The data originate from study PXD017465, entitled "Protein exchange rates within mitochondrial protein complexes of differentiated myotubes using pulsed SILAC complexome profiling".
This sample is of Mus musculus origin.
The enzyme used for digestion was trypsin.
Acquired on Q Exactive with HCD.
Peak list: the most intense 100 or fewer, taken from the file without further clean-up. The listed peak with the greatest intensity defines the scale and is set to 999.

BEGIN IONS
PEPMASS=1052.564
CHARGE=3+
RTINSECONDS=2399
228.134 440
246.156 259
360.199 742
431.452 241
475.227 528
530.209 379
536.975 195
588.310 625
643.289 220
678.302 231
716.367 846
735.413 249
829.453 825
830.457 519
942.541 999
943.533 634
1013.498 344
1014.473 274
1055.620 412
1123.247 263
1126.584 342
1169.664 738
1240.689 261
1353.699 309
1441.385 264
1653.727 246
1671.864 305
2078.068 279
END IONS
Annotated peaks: y2 246.156, y3 360.199, y4 475.227, y5 588.310, y6 716.367, y7 829.453, y7 isotope 830.457
Proposed sequence: FPIIDDLKNQIIASTTSNANAVLQIDNAR 90%
PTMs: none; Chemical formula: C137H227N39O46; Monoisotopic mass: 3154.6622 Da; Share of listed intensity explained: 36%; Specificity: one end was not made by the enzyme; Order not fixed by the main ion series: F1-V22, A28-R29